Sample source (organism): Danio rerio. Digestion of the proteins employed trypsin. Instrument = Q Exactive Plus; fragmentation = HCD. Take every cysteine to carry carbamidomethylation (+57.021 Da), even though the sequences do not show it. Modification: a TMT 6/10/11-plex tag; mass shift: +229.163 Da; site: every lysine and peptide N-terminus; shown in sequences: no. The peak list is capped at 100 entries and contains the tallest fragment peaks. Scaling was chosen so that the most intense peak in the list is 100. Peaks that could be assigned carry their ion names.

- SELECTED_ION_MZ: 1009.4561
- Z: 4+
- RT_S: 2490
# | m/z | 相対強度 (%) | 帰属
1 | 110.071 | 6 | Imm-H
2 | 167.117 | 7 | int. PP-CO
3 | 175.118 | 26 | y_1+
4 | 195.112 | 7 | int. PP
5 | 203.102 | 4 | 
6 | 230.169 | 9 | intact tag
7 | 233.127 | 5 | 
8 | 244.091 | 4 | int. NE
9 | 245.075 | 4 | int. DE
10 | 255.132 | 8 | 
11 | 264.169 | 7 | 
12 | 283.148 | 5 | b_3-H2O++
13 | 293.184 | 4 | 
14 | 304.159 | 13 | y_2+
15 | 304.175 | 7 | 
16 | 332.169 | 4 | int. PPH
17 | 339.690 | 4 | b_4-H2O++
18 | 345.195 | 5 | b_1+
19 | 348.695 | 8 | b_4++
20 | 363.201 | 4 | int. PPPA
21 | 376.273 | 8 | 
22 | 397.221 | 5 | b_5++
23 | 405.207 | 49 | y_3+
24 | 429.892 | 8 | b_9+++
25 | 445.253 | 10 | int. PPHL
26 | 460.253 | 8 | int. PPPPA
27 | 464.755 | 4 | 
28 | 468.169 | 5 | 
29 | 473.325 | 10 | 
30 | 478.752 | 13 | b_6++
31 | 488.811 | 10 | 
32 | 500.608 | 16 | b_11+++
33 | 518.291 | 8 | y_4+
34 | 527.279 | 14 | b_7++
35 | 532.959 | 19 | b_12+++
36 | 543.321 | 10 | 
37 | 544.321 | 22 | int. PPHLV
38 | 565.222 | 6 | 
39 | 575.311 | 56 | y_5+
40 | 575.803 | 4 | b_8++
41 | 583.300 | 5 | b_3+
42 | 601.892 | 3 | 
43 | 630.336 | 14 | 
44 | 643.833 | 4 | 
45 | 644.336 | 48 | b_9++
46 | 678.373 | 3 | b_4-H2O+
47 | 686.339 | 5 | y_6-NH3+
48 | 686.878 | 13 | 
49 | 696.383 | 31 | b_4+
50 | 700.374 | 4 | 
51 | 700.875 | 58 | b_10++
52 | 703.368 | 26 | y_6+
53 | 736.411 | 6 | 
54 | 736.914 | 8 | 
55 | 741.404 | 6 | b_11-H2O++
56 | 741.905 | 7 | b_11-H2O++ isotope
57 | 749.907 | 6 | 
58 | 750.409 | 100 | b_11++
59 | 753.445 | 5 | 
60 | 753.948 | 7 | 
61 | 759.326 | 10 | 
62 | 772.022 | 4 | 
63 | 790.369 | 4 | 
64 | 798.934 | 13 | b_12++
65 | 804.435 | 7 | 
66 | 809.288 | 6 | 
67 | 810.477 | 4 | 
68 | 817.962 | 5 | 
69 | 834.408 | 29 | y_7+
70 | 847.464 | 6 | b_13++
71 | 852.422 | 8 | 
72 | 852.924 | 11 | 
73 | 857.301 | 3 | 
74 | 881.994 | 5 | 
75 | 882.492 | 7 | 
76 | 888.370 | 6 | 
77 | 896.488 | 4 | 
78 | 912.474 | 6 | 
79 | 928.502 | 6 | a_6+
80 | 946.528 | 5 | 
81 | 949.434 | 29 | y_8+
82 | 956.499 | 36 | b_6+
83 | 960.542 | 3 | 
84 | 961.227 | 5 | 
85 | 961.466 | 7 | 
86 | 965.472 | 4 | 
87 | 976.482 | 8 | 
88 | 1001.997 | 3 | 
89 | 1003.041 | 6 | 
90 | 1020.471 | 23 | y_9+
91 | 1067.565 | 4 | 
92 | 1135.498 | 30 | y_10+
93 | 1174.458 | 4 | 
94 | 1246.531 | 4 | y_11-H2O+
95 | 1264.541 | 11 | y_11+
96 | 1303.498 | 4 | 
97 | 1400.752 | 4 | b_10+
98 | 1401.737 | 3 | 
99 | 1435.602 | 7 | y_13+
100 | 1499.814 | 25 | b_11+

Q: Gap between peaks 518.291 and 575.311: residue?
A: The interval measures 57.020 and matches glycine (G), residue mass 57.021.

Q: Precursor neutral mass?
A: 4033.795 Da, obtained as 4 × (m/z − 1.00728).

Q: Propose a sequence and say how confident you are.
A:
1) DHTLPYPPHLVPPPPAS[Phospho]DDEDGNEDADMQGLTER, 99%

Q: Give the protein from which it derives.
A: Serine/threonine-protein kinase (prkd2, A0A8M9PLD4), residues 886 to 919.